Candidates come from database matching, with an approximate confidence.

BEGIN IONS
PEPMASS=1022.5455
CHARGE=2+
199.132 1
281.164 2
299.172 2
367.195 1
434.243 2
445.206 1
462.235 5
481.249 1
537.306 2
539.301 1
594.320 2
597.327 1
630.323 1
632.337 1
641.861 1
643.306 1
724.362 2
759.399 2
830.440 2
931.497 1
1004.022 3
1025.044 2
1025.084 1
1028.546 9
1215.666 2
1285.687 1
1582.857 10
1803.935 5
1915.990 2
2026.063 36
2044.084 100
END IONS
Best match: QIGYPTVASVPHSIINGYK
Confidence: 99%
Mods: none
Chemical formula: C94H146N24O27
Calculated mass: 2043.0789 Da
Precursor error: -1.2 ppm
From protein: Large ribosomal subunit protein uL10 (Rplp0, P14869)
Protein positions: 228-246
Precursor neutral mass: 2043.076 Da
Identified fragments:
2044.084 → p
1582.857 → y15
1028.546 → y9
462.235 → b4
1915.990 → y18
830.440 → b8
281.164 → b3-H2O
759.399 → b7
299.172 → b3
594.320 → y5
643.306 → b6-NH3
481.249 → y4
445.206 → b4-NH3
1285.687 → y12
367.195 → y3
931.497 → y8

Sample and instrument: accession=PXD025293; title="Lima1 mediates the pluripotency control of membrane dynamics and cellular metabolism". The analysed material came from Mus musculus. Sample details: treatment: proximity-dependent biotinylation of Lima1 interactors; extract: anti-biotin antibody enrichment of biotinylated peptides. Proteins were proteolysed with trypsin. Note that the instrument was timsTOF Pro. Processing: isotope clusters collapsed and converted to charge 1; other peaks left as measured.